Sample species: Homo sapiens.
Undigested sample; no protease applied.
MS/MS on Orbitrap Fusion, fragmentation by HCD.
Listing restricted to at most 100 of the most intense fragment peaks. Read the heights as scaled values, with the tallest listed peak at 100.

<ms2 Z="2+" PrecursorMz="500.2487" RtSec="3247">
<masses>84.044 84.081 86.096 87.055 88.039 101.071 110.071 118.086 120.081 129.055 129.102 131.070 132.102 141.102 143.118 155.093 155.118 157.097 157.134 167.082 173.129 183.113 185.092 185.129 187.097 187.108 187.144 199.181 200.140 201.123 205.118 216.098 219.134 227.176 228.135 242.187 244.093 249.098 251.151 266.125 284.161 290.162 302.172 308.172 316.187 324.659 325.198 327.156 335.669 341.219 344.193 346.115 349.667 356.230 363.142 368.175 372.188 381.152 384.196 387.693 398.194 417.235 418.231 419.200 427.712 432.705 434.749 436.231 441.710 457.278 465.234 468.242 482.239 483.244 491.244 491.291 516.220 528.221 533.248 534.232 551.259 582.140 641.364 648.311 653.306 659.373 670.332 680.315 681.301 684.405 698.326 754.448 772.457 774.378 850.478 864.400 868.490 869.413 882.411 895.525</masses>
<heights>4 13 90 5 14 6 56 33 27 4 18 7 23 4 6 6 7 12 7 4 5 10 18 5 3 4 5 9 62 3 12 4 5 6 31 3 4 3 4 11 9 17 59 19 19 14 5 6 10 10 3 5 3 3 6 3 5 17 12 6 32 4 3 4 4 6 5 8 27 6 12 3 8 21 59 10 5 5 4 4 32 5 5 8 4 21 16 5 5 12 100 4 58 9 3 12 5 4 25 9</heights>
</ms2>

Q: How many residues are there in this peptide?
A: 9 amino acid residues.

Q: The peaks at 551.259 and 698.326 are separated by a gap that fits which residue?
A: The spacing comes out at 147.067. That corresponds to phenylalanine (F), residue mass 147.068.

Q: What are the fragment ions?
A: 698.326 [b6] | 86.096 [L/I immonium] | 302.172 [y3] | 491.244 [precursor-H2O^2+] | 110.071 [H immonium] | 118.086 [y1] | 551.259 [b5] | 398.194 [b7^2+] | 120.081 [F immonium] | 441.710 [b8^2+] | 882.411 [b8] | 308.172 [b3] | 185.092 [int PS] | 381.152 [int HQD] | 290.162 [b3-H2O] | 670.332 [a6] | 88.039 [D immonium] | 205.118 [y2] | 157.097 [int PS-CO] | 864.400 [b8-H2O] | 266.125 [int HQ] | 284.161 [y3-H2O] | 436.231 [b4] | 143.118 [a2] | 432.705 [b8-H2O^2+] | 101.071 [Q immonium] | 528.221 [int HQDF] | 681.301 [b6-NH3] | 680.315 [b6-H2O] | 216.098 [int QD-CO] | 84.044 [Q-NH3 immonium] | 533.248 [b5-H2O] | 251.151 [int LH] | 167.082 [int PS-H2O] | 244.093 [int QD] | 187.108 [y2-H2O] | 534.232 [b5-NH3] | 419.200 [b4-NH3] | 349.667 [b6^2+]

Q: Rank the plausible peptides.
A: GLHQDFPSV
Confidence in the match: 0.99

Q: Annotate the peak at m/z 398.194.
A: m/z 398.194: b7^2+, the first 7 residues (GLHQDFP), charge 2+.